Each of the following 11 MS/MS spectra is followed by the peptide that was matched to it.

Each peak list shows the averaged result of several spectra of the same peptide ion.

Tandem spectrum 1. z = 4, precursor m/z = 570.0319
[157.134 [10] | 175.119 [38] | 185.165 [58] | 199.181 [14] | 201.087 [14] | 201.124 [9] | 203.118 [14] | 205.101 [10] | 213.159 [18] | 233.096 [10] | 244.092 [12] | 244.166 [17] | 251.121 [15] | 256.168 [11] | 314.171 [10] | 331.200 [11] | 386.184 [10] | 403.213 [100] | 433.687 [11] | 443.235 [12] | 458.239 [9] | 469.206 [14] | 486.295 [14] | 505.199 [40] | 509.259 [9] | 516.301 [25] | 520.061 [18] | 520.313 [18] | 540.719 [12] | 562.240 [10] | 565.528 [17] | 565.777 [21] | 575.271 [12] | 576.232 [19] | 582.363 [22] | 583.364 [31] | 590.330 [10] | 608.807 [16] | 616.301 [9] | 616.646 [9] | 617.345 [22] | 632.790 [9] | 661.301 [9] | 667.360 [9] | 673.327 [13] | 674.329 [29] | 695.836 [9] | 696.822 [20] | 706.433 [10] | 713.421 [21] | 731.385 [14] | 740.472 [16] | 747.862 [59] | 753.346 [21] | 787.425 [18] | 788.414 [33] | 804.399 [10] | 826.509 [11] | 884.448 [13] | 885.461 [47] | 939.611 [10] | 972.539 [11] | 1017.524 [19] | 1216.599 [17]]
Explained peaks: {"y1": 175.119, "y3": 403.213, "y4": 516.301, "y5": 617.345, "y6": 731.385, "y7": 788.414, "y8": 885.461, "y8^2": 443.235, "y19^2": 1017.524, "y19^4": 509.259, "b3": 244.092, "b14^2": 696.822, "y3-NH3": 386.184, "y11-H2O^2": 590.330, "precursor-H2O^4": 565.528, "precursor-NH3^4": 565.777, "internal AAI": 256.168}
Assignment: AGDQIQSGVDAAIKPGNTLPMR plus a potassium ion in place of a proton (+37.956 Da), site not determined
Match confidence: 90%
Alternative assignments: none
Protein match: Large ribosomal subunit protein uL2 (rplB, P60422)
Residues: 112-133
Species: Escherichia coli

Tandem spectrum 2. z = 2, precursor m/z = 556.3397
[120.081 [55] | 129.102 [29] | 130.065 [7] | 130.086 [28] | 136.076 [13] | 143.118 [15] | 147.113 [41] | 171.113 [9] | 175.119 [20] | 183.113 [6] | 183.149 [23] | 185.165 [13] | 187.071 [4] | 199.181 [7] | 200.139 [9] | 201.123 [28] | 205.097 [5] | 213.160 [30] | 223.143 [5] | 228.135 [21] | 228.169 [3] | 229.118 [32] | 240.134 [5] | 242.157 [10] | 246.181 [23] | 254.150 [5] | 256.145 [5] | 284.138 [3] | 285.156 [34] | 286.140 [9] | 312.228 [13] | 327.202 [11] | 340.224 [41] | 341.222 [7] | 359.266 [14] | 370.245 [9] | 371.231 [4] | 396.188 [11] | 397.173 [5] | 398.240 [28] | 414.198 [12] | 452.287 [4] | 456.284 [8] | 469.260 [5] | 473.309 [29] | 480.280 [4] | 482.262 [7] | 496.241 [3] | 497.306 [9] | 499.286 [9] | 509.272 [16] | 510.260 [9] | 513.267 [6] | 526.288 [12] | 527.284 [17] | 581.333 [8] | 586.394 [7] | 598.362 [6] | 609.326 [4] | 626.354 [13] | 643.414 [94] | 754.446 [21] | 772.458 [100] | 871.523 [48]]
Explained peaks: {"y1": 147.113, "y2": 246.181, "y3": 359.266, "y4": 473.309, "y5": 586.394, "y6": 643.414, "y7": 772.458, "y8": 871.523, "b3": 340.224, "b5": 526.288, "y1-H2O": 129.102, "y1-NH3": 130.086, "y2-H2O": 228.169, "y4-NH3": 456.284, "y7-H2O": 754.446, "b2-H2O": 223.143, "a2": 213.160, "a3": 312.228, "internal GI-CO": 143.118, "internal GI": 171.113, "internal EG": 187.071, "internal IN-CO": 200.139, "internal VE-CO": 201.123, "internal IN": 228.135, "internal VE": 229.118, "internal GIN": 285.156, "internal VEG": 286.140, "internal NLV": 327.202, "internal INL": 341.222, "internal GINL": 398.240, "internal EGIN": 414.198}
Assignment: [Formyl]-VIVEGINLVK
Match confidence: 99%
Alternative assignments: none
Monoisotopic mass: 1110.6649 Da
Explained intensity: 70%
Bonds covered: 8 of 9
Protein match: Large ribosomal subunit protein uL24 (rplX, P60624)
Residues: 34-43
Species: Escherichia coli

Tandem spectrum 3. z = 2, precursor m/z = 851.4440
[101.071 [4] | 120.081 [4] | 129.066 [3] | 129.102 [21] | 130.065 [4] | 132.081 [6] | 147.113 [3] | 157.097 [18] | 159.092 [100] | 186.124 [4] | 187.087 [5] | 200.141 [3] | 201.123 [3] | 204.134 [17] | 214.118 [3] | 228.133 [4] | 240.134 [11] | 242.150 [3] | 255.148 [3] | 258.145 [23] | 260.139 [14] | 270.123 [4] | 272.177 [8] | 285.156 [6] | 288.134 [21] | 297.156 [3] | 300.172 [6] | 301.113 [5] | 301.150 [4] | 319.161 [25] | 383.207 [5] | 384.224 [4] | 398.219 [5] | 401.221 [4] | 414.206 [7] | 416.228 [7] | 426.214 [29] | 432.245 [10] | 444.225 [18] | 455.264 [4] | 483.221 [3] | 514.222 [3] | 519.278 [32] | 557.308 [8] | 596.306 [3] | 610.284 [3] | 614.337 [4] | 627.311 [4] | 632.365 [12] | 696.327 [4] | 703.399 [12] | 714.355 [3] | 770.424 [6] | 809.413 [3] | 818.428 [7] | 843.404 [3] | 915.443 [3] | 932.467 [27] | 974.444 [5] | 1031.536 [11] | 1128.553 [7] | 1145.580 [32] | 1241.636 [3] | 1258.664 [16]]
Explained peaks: {"y1": 147.113, "y2": 204.134, "y3": 319.161, "y4": 432.245, "y5": 519.278, "y6": 632.365, "y7": 703.399, "y8": 818.428, "y9": 932.467, "y10": 1031.536, "y11": 1145.580, "y12": 1258.664, "b1": 157.097, "b2": 258.145, "b3": 444.225, "b4": 557.308, "b6": 770.424, "y2-H2O": 186.124, "y3-H2O": 301.150, "y9-NH3": 915.443, "y11-NH3": 1128.553, "y12-NH3": 1241.636, "y13-NH3^2": 714.355, "b2-H2O": 240.134, "b3-H2O": 426.214, "a1": 129.102, "a3": 416.228, "internal LN-CO": 200.141, "internal LS": 201.123, "internal NV": 214.118, "internal LN": 228.133, "internal TW-CO": 260.139, "internal TW-H2O": 270.123, "internal WL-CO": 272.177, "internal TW": 288.134, "internal WL": 300.172, "internal NDA": 301.113, "internal TWL-H2O": 383.207, "internal TWL": 401.221, "immonium W": 159.092}
Assignment: [Carbamyl]-LTWLNVNDALSIDGK
Match confidence: 99%
Alternative assignments: none
Monoisotopic mass: 1700.8733 Da
Explained intensity: 85%
Bonds covered: 14 of 14
Protein match: Inhibitor of vertebrate lysozyme (ivy, P0AD59)
Residues: 122-136
Species: Escherichia coli

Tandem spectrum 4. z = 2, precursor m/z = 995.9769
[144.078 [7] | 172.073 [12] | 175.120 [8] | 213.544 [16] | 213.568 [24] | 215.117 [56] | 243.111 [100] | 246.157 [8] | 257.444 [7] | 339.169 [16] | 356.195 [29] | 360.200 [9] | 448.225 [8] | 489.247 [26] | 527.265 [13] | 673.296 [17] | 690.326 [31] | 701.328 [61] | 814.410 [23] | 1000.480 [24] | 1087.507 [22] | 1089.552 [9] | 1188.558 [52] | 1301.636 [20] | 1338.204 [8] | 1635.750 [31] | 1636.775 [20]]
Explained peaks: {"y1": 175.120, "y2": 246.157, "y3": 360.200, "y4": 489.247, "y6": 701.328, "y7": 814.410, "y9": 1000.480, "y10": 1087.507, "y11": 1188.558, "y12": 1301.636, "y15": 1635.750, "b1": 172.073, "b2": 243.111, "b3": 356.195, "b5": 527.265, "b6": 690.326, "b3-NH3": 339.169, "b6-NH3": 673.296, "a1": 144.078, "a2": 215.117, "internal IGNY": 448.225, "y15 iso1": 1636.775}
Assignment: [Carbamidomethyl]-NAIGNYITSGELPDENAR
Match confidence: 99%
Alternative assignments: none
Monoisotopic mass: 1989.9392 Da
Explained intensity: 90%
Bonds covered: 14 of 17
Protein match: AMP nucleosidase (amn, P0AE12)
Residues: 30-47
Species: Escherichia coli

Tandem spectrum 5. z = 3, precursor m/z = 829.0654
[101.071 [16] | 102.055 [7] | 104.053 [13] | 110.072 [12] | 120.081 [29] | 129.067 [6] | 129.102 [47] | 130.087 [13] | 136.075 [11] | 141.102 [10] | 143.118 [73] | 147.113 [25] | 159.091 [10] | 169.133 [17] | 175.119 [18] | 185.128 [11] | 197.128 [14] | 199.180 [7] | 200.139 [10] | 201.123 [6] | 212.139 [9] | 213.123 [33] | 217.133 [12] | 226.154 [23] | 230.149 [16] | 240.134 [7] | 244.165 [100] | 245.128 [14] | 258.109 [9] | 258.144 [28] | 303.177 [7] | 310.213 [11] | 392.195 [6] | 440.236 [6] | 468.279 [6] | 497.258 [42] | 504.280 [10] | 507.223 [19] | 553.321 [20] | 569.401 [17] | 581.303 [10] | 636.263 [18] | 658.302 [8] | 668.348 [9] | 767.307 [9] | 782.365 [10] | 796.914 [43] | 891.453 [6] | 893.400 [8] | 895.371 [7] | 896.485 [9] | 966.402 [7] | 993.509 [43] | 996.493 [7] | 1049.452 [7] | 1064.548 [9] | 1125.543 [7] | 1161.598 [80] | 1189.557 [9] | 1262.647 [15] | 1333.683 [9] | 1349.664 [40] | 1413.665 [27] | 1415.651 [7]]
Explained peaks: {"y1": 175.119, "y3": 303.177, "y4": 440.236, "y5": 553.321, "y6": 668.348, "y9": 993.509, "y9^2": 497.258, "y10": 1064.548, "y11": 1161.598, "y11^2": 581.303, "y12": 1262.647, "y13": 1333.683, "b2": 258.144, "b7": 893.400, "b2-H2O": 240.134, "a2": 230.149, "internal PFF": 392.195, "internal PFFD": 507.223, "internal PFFDE": 636.263, "internal PFFDEM": 767.307, "immonium Q": 101.071, "immonium E": 102.055, "immonium M": 104.053, "immonium H": 110.072, "immonium F": 120.081}
Assignment: LS[Carbamidomethyl]PFFDEMQATPAPVEDIHGAR
Match confidence: 99%
Alternative assignments: none
Monoisotopic mass: 2484.1744 Da
Explained intensity: 39%
Bonds covered: 12 of 21
Protein match: Aconitate hydratase A (acnA, P25516)
Residues: 642-663
Species: Escherichia coli

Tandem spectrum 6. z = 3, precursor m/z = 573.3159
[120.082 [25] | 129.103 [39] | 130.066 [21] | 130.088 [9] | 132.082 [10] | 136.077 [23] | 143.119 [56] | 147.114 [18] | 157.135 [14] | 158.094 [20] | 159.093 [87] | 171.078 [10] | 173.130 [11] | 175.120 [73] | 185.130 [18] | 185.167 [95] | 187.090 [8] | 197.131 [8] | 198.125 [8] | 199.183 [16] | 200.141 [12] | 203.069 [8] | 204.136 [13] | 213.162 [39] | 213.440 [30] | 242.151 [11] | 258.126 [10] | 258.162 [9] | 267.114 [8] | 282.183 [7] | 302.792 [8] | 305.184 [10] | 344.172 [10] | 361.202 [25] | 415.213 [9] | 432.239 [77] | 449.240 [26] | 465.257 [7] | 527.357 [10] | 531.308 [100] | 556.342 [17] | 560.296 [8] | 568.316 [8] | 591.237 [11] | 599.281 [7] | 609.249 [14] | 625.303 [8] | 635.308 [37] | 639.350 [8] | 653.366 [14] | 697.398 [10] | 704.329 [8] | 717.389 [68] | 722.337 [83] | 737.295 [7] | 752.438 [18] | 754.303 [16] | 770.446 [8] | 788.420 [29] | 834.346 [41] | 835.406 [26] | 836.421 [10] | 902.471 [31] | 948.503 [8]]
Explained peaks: {"y1": 147.114, "y2": 204.136, "y3": 305.184, "y5": 449.240, "y7": 635.308, "y8": 722.337, "y10": 948.503, "b2": 185.130, "b8": 770.446, "y1-H2O": 129.103, "y1-NH3": 130.088, "y8-H2O": 704.329, "b7-H2O": 653.366, "b8-H2O": 752.438, "a2": 157.135}
Assignment: IALSQASVLISGESGTGK
Match confidence: 99%
Alternative assignments: none
Monoisotopic mass: 1716.9258 Da
Explained intensity: 22%
Bonds covered: 8 of 17
Protein match: Regulatory protein AtoC (atoC, Q06065)
Residues: 162-179
Species: Escherichia coli

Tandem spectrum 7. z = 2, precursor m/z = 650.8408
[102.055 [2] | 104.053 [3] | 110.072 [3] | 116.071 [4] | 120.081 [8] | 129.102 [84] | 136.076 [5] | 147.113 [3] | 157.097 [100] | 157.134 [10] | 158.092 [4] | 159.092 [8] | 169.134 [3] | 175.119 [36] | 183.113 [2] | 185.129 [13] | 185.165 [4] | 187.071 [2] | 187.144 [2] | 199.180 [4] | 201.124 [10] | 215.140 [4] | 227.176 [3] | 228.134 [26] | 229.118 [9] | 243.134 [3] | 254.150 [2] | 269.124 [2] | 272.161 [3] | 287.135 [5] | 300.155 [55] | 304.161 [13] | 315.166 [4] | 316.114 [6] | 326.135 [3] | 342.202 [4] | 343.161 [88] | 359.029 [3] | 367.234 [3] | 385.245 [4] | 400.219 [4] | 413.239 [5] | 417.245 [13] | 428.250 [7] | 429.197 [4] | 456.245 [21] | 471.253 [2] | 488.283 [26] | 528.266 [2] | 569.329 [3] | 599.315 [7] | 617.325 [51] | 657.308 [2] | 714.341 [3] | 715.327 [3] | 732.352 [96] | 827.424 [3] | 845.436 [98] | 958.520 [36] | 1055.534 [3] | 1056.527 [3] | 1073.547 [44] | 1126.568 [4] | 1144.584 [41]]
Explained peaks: {"y1": 175.119, "y2": 304.161, "y3": 417.245, "y4": 488.283, "y5": 617.325, "y6": 732.352, "y7": 845.436, "y8": 958.520, "y9": 1073.547, "y10": 1144.584, "b1": 157.097, "b2": 228.134, "b3": 343.161, "b4": 456.245, "b5": 569.329, "b10": 1126.568, "y1-NH3": 158.092, "y2-NH3": 287.135, "y3-NH3": 400.219, "y4-NH3": 471.253, "y5-H2O": 599.315, "y6-H2O": 714.341, "y6-NH3": 715.327, "y7-H2O": 827.424, "y9-H2O": 1055.534, "y9-NH3": 1056.527, "y9-H2O^2": 528.266, "a1": 129.102, "a3": 315.166, "a4": 428.250, "internal AL-CO": 157.134, "internal AL": 185.129, "internal AD": 187.071, "internal LL-CO": 199.180, "internal DL-CO": 201.124, "internal LE-CO": 215.140, "internal LL": 227.176, "internal DL": 229.118, "internal LE": 243.134, "internal ADL": 300.155, "internal DEA": 316.114, "internal DLL": 342.202, "internal ADLL": 413.239, "internal LDEA": 429.197, "immonium E": 102.055}
Assignment: [Carbamyl]-LADLLDEALER
Match confidence: 99%
Alternative assignments: none
Monoisotopic mass: 1299.6670 Da
Explained intensity: 94%
Bonds covered: 10 of 10
Protein match: Arginine--tRNA ligase (argS, P11875)
Residues: 390-400
Species: Escherichia coli

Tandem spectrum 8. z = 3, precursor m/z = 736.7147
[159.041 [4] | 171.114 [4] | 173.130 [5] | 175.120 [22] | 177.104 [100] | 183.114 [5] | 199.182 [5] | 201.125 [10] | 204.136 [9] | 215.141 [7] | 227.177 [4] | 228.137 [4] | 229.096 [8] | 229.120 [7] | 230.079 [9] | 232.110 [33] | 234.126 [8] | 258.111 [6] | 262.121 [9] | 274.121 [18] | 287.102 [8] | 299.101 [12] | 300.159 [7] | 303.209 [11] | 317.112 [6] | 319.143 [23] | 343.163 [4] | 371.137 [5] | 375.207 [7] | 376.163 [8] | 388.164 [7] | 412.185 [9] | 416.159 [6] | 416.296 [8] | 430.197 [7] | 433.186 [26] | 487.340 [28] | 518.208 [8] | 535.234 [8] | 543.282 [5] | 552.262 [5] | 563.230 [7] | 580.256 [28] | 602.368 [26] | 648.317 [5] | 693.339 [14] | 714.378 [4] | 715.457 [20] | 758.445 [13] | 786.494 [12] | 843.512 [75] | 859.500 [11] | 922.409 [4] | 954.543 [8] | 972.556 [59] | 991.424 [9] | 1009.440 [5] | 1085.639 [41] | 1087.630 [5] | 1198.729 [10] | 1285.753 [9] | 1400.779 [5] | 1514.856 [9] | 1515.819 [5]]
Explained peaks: {"y1": 175.120, "y2": 303.209, "y3": 416.296, "y4": 487.340, "y5": 602.368, "y6": 715.457, "y7": 786.494, "y8": 843.512, "y9": 972.556, "y10": 1085.639, "y11": 1198.729, "y12": 1285.753, "y13": 1400.779, "y14": 1514.856, "y9-H2O": 954.543, "b3-H2O": 416.159, "b4-H2O": 563.230, "internal SL-CO": 173.130, "internal SL-H2O": 183.114, "internal LL-CO": 199.182, "internal SL": 201.125, "internal LL": 227.177, "internal IN": 228.137, "internal NN": 229.096, "internal ID": 229.120, "internal ND": 230.079, "internal NF-CO": 234.126, "internal EGA": 258.111, "internal NF": 262.121, "internal NDS-H2O": 299.101, "internal LEG": 300.159, "internal NDS": 317.112, "internal IND": 343.163, "internal NFI": 375.207, "internal NNF": 376.163, "internal INDS": 430.197}
Assignment: [Carboxymethyl]-FNNFINDSLLEGAIDALKR
Match confidence: 99%
Alternative assignments: none
Monoisotopic mass: 2207.1222 Da
Explained intensity: 56%
Bonds covered: 14 of 18
Protein match: 6,7-dimethyl-8-ribityllumazine synthase (ribE, P61714)
Residues: 22-40
Species: Escherichia coli

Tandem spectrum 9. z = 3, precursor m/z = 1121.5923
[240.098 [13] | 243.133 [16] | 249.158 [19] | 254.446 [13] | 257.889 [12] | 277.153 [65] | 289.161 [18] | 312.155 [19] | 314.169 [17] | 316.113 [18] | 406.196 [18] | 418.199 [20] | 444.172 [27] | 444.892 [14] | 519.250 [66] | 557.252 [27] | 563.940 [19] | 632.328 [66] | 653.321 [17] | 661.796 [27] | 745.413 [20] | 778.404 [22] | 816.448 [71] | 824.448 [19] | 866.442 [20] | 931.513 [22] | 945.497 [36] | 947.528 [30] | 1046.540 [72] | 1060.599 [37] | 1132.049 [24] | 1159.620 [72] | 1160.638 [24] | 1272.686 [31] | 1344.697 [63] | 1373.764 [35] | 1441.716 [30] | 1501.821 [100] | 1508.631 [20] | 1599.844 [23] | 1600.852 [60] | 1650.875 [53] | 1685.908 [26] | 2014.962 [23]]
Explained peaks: {"y2": 289.161, "y3": 418.199, "y4": 519.250, "y5": 632.328, "y6": 745.413, "y7": 816.448, "y8": 945.497, "y9": 1046.540, "y10": 1159.620, "y11": 1272.686, "y12": 1373.764, "y13": 1501.821, "y14": 1600.852, "internal EAI": 314.169, "y10 iso1": 1160.638}
Assignment: [Succinyl]-GTLPSHLAALMQTNINVQTLLTEAILTENR
Match confidence: 90%
Alternative assignments: none
Monoisotopic mass: 3361.7552 Da
Explained intensity: 49%
Bonds covered: 13 of 29
Protein match: Alpha-galactosidase (melA, P06720)
Residues: 379-408
Species: Escherichia coli

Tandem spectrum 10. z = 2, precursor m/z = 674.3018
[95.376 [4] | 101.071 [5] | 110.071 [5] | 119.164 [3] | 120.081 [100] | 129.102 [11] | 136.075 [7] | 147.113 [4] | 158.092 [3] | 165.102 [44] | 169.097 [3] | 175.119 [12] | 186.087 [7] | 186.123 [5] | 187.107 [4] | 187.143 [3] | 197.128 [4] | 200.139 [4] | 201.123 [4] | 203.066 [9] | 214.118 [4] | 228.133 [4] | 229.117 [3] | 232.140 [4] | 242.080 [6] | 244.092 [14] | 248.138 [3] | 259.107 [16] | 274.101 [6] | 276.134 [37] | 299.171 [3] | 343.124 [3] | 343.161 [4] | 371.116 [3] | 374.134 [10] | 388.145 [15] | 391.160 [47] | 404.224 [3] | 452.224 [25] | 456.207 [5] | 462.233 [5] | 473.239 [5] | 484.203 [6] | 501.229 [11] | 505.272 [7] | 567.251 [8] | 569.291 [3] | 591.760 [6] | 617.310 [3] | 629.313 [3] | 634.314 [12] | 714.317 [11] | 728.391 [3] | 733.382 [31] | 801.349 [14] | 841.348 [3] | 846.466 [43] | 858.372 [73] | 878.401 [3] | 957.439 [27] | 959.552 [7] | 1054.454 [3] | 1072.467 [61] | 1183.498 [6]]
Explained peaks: {"y1": 175.119, "y2": 232.140, "y3": 452.224, "y4": 567.251, "y5": 714.317, "y6": 801.349, "y7": 858.372, "y8": 957.439, "y9": 1072.467, "b2": 276.134, "b3": 391.160, "y1-NH3": 158.092, "y7-NH3": 841.348, "y9-H2O": 1054.454, "y10-NH3": 1183.498, "y10-H2O^2": 591.760, "b2-NH3": 259.107, "b3-NH3": 374.134, "a2": 248.138, "internal QD": 244.092, "internal QDV": 343.161, "immonium Q": 101.071, "immonium F": 120.081, "immonium Y": 136.075}
Assignment: FQDVGSFDY[Carbamidomethyl]GR
Match confidence: 99%
Alternative assignments: none
Monoisotopic mass: 1346.5891 Da
Explained intensity: 62%
Bonds covered: 9 of 10
Protein match: Outer membrane porin C (ompC, P06996)
Residues: 103-113
Species: Escherichia coli

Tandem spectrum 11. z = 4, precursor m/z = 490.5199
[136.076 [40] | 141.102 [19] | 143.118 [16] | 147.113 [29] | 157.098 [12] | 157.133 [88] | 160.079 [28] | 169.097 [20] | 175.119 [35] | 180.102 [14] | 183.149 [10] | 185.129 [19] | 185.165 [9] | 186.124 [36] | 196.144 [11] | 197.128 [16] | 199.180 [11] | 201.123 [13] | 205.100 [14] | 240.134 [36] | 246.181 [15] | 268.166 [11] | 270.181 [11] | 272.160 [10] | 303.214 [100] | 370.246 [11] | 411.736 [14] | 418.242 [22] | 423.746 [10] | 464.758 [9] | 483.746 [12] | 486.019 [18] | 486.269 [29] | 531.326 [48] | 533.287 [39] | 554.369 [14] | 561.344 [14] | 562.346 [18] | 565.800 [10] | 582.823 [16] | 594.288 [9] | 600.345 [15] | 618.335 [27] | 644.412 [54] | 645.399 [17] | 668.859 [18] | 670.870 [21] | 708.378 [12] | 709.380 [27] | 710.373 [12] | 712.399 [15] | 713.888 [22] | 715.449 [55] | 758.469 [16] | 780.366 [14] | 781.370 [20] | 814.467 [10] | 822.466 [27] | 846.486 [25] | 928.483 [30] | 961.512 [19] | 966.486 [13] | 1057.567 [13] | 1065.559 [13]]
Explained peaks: {"y1": 175.119, "y2": 303.214, "y3": 418.242, "y4": 531.326, "y5": 644.412, "y6": 715.449, "y7": 846.486, "y7^2": 423.746, "y8": 961.512, "precursor-H2O^4": 486.019, "precursor-NH3^4": 486.269}
Assignment: [Carboxymethyl]-AIAKLLNDTDMAIIDKR
Match confidence: 99%
Alternative assignments: none
Monoisotopic mass: 1958.0507 Da
Explained intensity: 30%
Bonds covered: 8 of 16
Protein match: Ribose-phosphate pyrophosphokinase (prs, P0A717)
Residues: 179-195
Species: Escherichia coli

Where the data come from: The biological material was derived from Escherichia coli. Peptides were fragmented with HCD.